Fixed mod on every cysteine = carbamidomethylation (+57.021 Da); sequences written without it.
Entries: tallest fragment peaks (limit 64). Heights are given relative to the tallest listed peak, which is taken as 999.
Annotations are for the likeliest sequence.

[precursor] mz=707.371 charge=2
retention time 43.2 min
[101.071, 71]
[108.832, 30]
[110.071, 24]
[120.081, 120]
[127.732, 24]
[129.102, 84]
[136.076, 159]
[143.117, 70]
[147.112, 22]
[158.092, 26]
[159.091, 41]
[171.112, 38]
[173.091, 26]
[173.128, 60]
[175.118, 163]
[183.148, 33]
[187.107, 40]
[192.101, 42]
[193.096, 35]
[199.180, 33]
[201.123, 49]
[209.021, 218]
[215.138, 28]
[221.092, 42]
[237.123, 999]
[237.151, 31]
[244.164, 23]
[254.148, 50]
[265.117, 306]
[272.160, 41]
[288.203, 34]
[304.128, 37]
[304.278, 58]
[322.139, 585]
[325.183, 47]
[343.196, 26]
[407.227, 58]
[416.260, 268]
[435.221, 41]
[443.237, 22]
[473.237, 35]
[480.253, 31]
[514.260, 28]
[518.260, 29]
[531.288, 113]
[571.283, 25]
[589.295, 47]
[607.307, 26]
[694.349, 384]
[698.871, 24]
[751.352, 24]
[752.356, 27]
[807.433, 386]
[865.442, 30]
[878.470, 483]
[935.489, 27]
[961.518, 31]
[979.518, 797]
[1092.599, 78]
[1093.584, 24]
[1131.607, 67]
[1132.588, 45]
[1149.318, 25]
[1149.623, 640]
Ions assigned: 175.118 = y1 +R, 288.203 = y2 +L, 416.260 = y3 +Q, 531.288 = y4 +D, 694.349 = y5 +Y, 807.433 = y6 +L, 878.470 = y7 +A, 979.518 = y8 +T, 1092.599 = y9 +L, 1149.623 = y10 +G, 265.117 = b2 +TY, 322.139 = b3 +G, 435.221 = b4 +L, 607.307 = b6 +TA, 158.092 = y1-17, 514.260 = y4-17, 1131.607 = y10-18, 1132.588 = y10-17, 304.128 = b3-18, 518.260 = b5-18, 589.295 = b6-18, 865.442 = b8-18, 237.123 = a2, 407.227 = a4, 143.117 = int GL-28, 171.112 = int GL, 173.091 = int TA, 193.096 = int YG-28, 215.138 = int LT, 221.092 = int YG, 254.148 = int GLT-18, 272.160 = int GLT, 343.196 = int GLTA, 101.071 = immonium Q, 136.076 = immonium Y
Ranked matches:
* TYGLTALYDQLR (near certain, 99%)
Chemical formula: C64H100N16O20
Calculated monoisotopic mass: 1412.7300 Da
Share of listed intensity explained: 83%
Bonds covered: 10 of 11
Organism: Toxoplasma gondii
Order taken from the database: T1-Y2

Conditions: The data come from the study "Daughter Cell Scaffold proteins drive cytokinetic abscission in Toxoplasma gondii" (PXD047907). The sample was sourced from Toxoplasma gondii GT1. The sample: material: tachyzoites. Cleaved with trypsin. The peptides were measured on Q Exactive.